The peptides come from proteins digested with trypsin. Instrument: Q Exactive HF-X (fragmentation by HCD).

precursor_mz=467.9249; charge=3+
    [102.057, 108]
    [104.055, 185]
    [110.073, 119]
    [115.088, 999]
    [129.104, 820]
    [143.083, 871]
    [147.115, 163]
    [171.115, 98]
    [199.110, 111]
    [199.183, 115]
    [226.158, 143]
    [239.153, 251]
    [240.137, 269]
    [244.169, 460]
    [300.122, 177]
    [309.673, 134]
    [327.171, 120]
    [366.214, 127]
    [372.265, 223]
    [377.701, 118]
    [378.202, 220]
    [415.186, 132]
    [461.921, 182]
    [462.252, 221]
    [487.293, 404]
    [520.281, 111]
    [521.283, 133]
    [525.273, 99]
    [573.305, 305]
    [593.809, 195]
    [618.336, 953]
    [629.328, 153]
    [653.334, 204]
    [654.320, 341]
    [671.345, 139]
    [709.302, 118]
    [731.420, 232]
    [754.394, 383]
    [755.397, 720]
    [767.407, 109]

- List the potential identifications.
  QKPTSEIMDKPK
Estimated confidence: 99%

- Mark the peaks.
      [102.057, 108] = E immonium
    [104.055, 185] = M immonium
    [110.073, 119] = ?
    [115.088, 999] = ?
    [129.104, 820] = y1-H2O
    [143.083, 871] = ?
    [147.115, 163] = y1
    [171.115, 98] = internal PT-CO
    [199.110, 111] = internal PT
    [199.183, 115] = ?
    [226.158, 143] = y2-H2O
    [239.153, 251] = b2-H2O
    [240.137, 269] = b2-NH3
    [244.169, 460] = y2
    [300.122, 177] = ?
    [309.673, 134] = y5++
    [327.171, 120] = b6-H2O++
    [366.214, 127] = y6++
    [372.265, 223] = y3
    [377.701, 118] = ?
    [378.202, 220] = ?
    [415.186, 132] = internal PTSE
    [461.921, 182] = prec-H2O+++
    [462.252, 221] = prec-NH3+++
    [487.293, 404] = y4
    [520.281, 111] = ?
    [521.283, 133] = ?
    [525.273, 99] = b5-NH3
    [573.305, 305] = y10++
    [593.809, 195] = ?
    [618.336, 953] = y5
    [629.328, 153] = ?
    [653.334, 204] = b6-H2O
    [654.320, 341] = b6-NH3
    [671.345, 139] = b6
    [709.302, 118] = ?
    [731.420, 232] = y6
    [754.394, 383] = ?
    [755.397, 720] = ?
    [767.407, 109] = b7-NH3